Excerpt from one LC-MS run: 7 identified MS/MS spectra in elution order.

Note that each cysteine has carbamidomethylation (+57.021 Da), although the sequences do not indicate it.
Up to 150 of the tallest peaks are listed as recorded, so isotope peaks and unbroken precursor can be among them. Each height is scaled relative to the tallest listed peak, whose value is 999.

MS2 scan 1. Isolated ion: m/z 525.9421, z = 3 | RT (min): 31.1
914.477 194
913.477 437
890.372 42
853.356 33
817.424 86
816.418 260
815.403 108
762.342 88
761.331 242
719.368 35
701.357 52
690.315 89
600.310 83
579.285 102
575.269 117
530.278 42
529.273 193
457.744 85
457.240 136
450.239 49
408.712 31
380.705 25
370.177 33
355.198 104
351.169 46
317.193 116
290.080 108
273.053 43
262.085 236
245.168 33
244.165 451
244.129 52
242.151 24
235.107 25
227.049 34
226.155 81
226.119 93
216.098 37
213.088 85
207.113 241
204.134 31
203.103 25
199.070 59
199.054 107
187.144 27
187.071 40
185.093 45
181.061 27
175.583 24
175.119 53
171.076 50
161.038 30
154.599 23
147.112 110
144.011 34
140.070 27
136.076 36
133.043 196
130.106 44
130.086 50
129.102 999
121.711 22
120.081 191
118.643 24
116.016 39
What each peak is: y1 175.119, y7 719.368, y8 816.418, y8²⁺ 408.712, y9 913.477, y9²⁺ 457.240, b7²⁺ 380.705, b10²⁺ 529.273, b14²⁺ 701.357, imm(F) 120.081, y9²⁺ isotope 457.744, y8 isotope 817.424, y9 isotope 914.477
Best candidate: FKGSDKPPAELGSSR (probable)
Monoisotopic mass: 1574.8053 Da
Precursor mass error: -0.5 ppm
Cleavages seen: 5 of 14
Observed mass: 1574.804 Da

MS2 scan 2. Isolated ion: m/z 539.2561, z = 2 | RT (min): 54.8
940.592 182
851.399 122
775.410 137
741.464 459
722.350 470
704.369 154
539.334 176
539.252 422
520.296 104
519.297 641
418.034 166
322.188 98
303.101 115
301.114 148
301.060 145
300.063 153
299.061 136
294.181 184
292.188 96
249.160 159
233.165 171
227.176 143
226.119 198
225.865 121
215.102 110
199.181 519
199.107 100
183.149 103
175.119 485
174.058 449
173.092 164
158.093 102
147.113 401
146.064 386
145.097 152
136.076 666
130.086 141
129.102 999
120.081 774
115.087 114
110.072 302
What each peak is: y1 147.113, y2 294.181, y4 519.297, y6 704.369, y7 775.410, b1 174.058, b2 303.101, y1-H2O 129.102, y1-NH3 130.086, a1 146.064, precursor²⁺ 539.252, imm(F) 120.081, y4 isotope 520.296
Best candidate: [Acetyl]-MEANAPQFK (secure)
Monoisotopic mass: 1076.4961 Da
Precursor mass error: +1.5 ppm
Cleavages seen: 6 of 8
Observed mass: 1076.498 Da

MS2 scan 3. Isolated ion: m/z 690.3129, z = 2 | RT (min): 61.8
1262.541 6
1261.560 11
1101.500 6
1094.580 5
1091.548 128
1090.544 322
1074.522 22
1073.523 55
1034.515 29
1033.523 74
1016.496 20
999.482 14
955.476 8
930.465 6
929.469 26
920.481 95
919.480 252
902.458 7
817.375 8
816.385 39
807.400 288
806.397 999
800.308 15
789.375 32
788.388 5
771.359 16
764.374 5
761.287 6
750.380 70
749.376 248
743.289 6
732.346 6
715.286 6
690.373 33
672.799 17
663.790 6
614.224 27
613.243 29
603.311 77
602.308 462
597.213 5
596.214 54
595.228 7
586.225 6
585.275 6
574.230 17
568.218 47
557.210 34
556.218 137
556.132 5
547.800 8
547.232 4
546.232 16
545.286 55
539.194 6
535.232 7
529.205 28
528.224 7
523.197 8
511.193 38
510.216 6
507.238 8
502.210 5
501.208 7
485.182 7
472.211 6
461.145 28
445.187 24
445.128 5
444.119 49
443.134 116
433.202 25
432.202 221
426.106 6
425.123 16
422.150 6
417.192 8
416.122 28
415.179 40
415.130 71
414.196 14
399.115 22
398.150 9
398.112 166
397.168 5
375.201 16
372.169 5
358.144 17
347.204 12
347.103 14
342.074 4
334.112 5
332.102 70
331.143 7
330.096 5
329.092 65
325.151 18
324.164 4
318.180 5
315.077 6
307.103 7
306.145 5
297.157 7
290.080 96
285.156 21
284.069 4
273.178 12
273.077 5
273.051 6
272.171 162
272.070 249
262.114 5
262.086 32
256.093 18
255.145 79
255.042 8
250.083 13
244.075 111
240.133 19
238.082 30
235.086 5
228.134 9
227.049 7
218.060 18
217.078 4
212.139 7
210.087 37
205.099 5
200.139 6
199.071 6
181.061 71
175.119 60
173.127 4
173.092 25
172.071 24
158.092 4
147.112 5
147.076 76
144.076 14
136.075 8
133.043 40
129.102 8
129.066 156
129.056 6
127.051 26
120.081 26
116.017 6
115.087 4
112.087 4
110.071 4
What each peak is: y1 175.119, y2 272.171, y3 432.202, y4 545.286, y5 602.308, y6 749.376, y7 806.397, y8 919.480, y9 1033.523, y10 1090.544, b2 290.080, b3 347.103, b4 461.145, b5 574.230, y1-NH3 158.092, y2-NH3 255.145, y3-NH3 415.179, y6-NH3 732.346, y7-NH3 789.375, y8-NH3 902.458, y9-NH3 1016.496, y10-NH3 1073.523, b2-H2O 272.070, b3-H2O 329.092, b4-H2O 443.134, b4-NH3 444.119, b5-H2O 556.218, b6-H2O 613.243, b6-NH3 614.224, b7-NH3 761.287, a2 262.086, a5 546.232, internal GN-CO 144.076, internal GN 172.071, internal NL-CO 200.139, internal GF 205.099, internal CG 218.060, internal NL 228.134, internal GNL 285.156, internal LGF 318.180, internal GIC 331.143, internal CGN 332.102, internal LGFG 375.201, internal CGNL 445.187, imm(R-NH3) 112.087, imm(F) 120.081, imm(C(cam)) 133.043, y2 isotope 273.178, b3-H2O isotope 330.096, y3 isotope 433.202, a5 isotope 547.232, y5 isotope 603.311, y6 isotope 750.380, y7 isotope 807.400, y8 isotope 920.481, y10-NH3 isotope 1074.522, y10 isotope 1091.548
Best candidate: ECGNLGFGICPR (secure)
Monoisotopic mass: 1378.6122 Da
Precursor mass error: -0.7 ppm
Cleavages seen: 10 of 11
Observed mass: 1378.611 Da

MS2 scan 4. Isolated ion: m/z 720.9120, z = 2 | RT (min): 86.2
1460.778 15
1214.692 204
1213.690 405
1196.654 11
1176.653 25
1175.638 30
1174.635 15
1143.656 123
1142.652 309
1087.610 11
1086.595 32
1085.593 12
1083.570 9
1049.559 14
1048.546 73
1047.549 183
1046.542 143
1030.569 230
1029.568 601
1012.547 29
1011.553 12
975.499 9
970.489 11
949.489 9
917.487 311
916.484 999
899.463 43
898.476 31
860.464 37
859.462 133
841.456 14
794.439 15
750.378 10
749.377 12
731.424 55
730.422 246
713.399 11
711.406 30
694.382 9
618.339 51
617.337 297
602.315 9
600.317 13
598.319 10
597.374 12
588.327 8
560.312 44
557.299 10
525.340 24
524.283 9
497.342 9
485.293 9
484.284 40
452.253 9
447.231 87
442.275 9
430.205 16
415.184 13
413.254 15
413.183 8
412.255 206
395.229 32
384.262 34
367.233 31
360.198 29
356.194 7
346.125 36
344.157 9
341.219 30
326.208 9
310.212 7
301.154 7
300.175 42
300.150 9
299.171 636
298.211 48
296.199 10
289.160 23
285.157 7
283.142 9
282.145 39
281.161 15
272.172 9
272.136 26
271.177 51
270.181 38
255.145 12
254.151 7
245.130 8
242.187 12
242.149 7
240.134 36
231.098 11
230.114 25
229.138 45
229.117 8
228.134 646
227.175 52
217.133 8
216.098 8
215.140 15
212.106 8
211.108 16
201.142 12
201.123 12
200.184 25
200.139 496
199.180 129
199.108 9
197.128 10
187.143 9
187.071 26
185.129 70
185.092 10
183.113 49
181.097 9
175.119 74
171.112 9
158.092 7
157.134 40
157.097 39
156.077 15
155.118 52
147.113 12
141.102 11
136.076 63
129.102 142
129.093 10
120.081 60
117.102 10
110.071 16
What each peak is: y1 175.119, y2 289.160, y3 360.198, y4 447.231, y5 560.312, y6 617.337, y7 730.422, y8 859.462, y9 916.484, y10 1029.568, y11 1142.652, y12 1213.690, b2 228.134, b3 299.171, b4 412.255, b5 525.340, b7 711.406, y1-NH3 158.092, y2-NH3 272.136, y4-NH3 430.205, y7-NH3 713.399, y8-H2O 841.456, y9-H2O 898.476, y9-NH3 899.463, y10-H2O 1011.553, y10-NH3 1012.547, y12-NH3 1196.654, b2-NH3 211.108, b3-H2O 281.161, b3-NH3 282.145, b4-NH3 395.229, b7-NH3 694.382, a2 200.139, a3 271.177, a4 384.262, a5 497.342, internal IA-CO 157.134, internal LG 171.112, internal LS-H2O 183.113, internal IA 185.129, internal GE 187.071, internal LL-CO 199.180, internal LS 201.123, internal LL 227.175, internal IAL 298.211, internal LL-CO isotope 200.184, a2 isotope 201.142, b2 isotope 229.138, b3 isotope 300.175, y6 isotope 618.339, y7 isotope 731.424, y8 isotope 860.464, y9 isotope 917.487, y10 isotope 1030.569, y11 isotope 1143.656, y12 isotope 1214.692
Best candidate: NIALLGEIGLSANR (secure)
Monoisotopic mass: 1439.8096 Da
Precursor mass error: -0.1 ppm
Cleavages seen: 12 of 13
Observed mass: 1439.809 Da

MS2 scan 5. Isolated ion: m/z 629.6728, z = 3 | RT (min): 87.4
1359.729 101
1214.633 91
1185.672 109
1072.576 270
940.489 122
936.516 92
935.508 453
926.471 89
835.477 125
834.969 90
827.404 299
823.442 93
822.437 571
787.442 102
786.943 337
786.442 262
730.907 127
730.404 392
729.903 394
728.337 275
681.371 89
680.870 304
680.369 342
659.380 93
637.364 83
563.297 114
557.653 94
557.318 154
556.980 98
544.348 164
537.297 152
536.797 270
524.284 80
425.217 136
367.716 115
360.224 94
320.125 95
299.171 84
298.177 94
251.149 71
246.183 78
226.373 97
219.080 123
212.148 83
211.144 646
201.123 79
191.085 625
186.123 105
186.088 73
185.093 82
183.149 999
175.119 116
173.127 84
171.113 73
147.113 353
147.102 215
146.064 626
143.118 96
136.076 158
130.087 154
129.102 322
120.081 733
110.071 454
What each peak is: y1 147.113, y2 246.183, y3 360.224, y5 544.348, y6 659.380, y7 822.437, y8 935.508, y9 1072.576, y9²⁺ 536.797, y10 1185.672, y12 1359.729, y12²⁺ 680.369, y13²⁺ 729.903, y14²⁺ 786.442, y15²⁺ 834.969, y15³⁺ 556.980, b2 219.080, y1-H2O 129.102, y1-NH3 130.087, b10-H2O²⁺ 524.284, a2 191.085, internal SL-CO 173.127, internal PL-CO 183.149, internal SP 185.093, internal AN 186.088, internal SL 201.123, internal PL 211.144, internal LH 251.149, internal SPL 298.177, internal IAN 299.171, internal SSLH 425.217, imm(H) 110.071, imm(Y) 136.076, internal PL isotope 212.148, y9²⁺ isotope 537.297, y15³⁺ isotope 557.318, y15³⁺ 2nd isotope 557.653, y12²⁺ isotope 680.870, y12²⁺ 2nd isotope 681.371, y13²⁺ isotope 730.404, y13²⁺ 2nd isotope 730.907, y14²⁺ isotope 786.943, y14²⁺ 2nd isotope 787.442, y7 isotope 823.442, y15²⁺ isotope 835.477, y8 isotope 936.516
Best candidate: MSPLVSSLHLYDIANVK (secure)
Monoisotopic mass: 1885.9972 Da
Precursor mass error: -0.3 ppm
Cleavages seen: 13 of 16
Observed mass: 1885.997 Da

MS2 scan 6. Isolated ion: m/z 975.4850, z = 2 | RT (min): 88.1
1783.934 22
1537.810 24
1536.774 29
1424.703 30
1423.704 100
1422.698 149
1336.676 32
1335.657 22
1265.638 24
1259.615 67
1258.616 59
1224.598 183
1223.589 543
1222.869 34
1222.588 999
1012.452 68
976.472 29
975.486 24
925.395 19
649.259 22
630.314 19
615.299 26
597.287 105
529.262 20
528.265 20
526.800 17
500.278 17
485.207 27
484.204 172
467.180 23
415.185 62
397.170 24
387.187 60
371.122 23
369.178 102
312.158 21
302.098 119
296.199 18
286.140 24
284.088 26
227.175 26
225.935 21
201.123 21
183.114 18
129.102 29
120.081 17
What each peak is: y9 1012.452, y11 1222.588, y13 1422.698, b3 302.098, b4 415.185, b5 528.265, b6 615.299, b3-H2O 284.088, b4-H2O 397.170, b6-H2O 597.287, a4 387.187, precursor²⁺ 975.486, internal LS-H2O 183.114, internal LS 201.123, internal IL 227.175, internal GDI 286.140, imm(F) 120.081, y11 isotope 1223.589, y11 2nd isotope 1224.598, y13 isotope 1423.704, y13 2nd isotope 1424.703
Best candidate: EGDILSIPLSACTSSFPR (probable)
Monoisotopic mass: 1948.9564 Da
Precursor mass error: -0.5 ppm
Cleavages seen: 6 of 17
Observed mass: 1948.955 Da

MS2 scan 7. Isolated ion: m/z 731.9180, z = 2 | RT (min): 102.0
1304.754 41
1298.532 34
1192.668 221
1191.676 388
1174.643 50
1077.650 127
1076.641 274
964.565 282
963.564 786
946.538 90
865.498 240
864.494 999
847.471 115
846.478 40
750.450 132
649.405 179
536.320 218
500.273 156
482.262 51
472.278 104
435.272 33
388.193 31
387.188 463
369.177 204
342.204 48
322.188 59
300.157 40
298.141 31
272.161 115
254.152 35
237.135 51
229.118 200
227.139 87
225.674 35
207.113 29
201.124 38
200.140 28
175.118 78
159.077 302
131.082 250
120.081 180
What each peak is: y1 175.118, y2 322.188, y3 435.272, y4 536.320, y5 649.405, y6 750.450, y7 864.494, y8 963.564, y9 1076.641, y10 1191.676, y11 1304.754, b2 159.077, b3 272.161, b4 387.188, b5 500.273, y7-H2O 846.478, y7-NH3 847.471, y8-NH3 946.538, y10-NH3 1174.643, b3-H2O 254.152, b4-H2O 369.177, b5-H2O 482.262, a2 131.082, a5 472.278, internal LD-CO 201.124, internal LD 229.118, internal ALD 300.157, internal LDL 342.204, imm(F) 120.081, b4 isotope 388.193, y7 isotope 865.498, y8 isotope 964.565, y9 isotope 1077.650
Best candidate: SALDLVNTITIFR (secure)
Monoisotopic mass: 1461.8191 Da
Precursor mass error: +1.6 ppm
Cleavages seen: 11 of 12
Observed mass: 1461.821 Da

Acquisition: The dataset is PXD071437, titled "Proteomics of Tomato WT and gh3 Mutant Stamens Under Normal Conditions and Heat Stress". Organism(s): Solanum lycopersicum. Recorded for this sample: strain: Micro-Tom; material: stamens from 10 mm floral buds. Peptides were produced with trypsin as the protease. Instrument of acquisition: Q Exactive.